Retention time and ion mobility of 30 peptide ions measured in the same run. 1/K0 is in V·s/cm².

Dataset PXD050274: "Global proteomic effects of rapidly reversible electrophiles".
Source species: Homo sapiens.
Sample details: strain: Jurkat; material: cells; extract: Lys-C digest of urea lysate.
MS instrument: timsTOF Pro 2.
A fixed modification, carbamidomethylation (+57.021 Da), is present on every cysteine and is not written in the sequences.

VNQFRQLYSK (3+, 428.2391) RT 22.8 min; 1/K0 = 0.719
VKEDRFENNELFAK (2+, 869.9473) RT 24.5 min; 1/K0 = 1.077
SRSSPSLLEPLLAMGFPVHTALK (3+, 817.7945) RT 45.9 min; 1/K0 = 1.089
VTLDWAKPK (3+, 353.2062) RT 26.4 min; 1/K0 = 0.720
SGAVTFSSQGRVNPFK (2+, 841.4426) RT 27.8 min; 1/K0 = 1.109
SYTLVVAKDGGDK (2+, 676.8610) RT 22.4 min; 1/K0 = 1.005
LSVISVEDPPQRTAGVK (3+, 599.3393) RT 27.4 min; 1/K0 = 0.850
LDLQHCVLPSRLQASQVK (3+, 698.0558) RT 29.6 min; 1/K0 = 0.988
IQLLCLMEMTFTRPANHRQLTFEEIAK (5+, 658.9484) RT 45.4 min; 1/K0 = 0.937
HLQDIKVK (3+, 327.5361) RT 16.2 min; 1/K0 = 0.713
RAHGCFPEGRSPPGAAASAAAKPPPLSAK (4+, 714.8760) RT 21.6 min; 1/K0 = 0.988
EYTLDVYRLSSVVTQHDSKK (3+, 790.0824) RT 33.8 min; 1/K0 = 1.008
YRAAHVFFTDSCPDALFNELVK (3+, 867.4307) RT 41.8 min; 1/K0 = 0.974
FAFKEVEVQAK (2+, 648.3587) RT 27.5 min; 1/K0 = 0.973
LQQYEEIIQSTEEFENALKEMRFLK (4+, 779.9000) RT 52.2 min; 1/K0 = 0.973
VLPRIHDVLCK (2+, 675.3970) RT 26.5 min; 1/K0 = 1.013
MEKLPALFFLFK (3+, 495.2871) RT 48.6 min; 1/K0 = 0.810
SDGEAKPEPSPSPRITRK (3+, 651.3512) RT 14.7 min; 1/K0 = 0.880
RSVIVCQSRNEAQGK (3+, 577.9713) RT 14.2 min; 1/K0 = 0.862
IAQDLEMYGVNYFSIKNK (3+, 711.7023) RT 37.8 min; 1/K0 = 0.959
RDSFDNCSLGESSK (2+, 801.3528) RT 19.7 min; 1/K0 = 1.012
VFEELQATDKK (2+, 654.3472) RT 22.5 min; 1/K0 = 0.976
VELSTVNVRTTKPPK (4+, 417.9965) RT 21.6 min; 1/K0 = 0.758
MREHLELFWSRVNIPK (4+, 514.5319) RT 34.2 min; 1/K0 = 0.864
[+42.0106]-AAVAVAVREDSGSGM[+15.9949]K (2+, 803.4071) RT 28.9 min; 1/K0 = 1.099
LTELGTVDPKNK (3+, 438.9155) RT 21.2 min; 1/K0 = 0.771
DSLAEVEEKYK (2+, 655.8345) RT 26.2 min; 1/K0 = 0.989
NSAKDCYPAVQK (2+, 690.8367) RT 16.2 min; 1/K0 = 0.969
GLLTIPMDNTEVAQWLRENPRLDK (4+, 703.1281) RT 43.6 min; 1/K0 = 0.908
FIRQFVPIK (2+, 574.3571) RT 29.4 min; 1/K0 = 0.924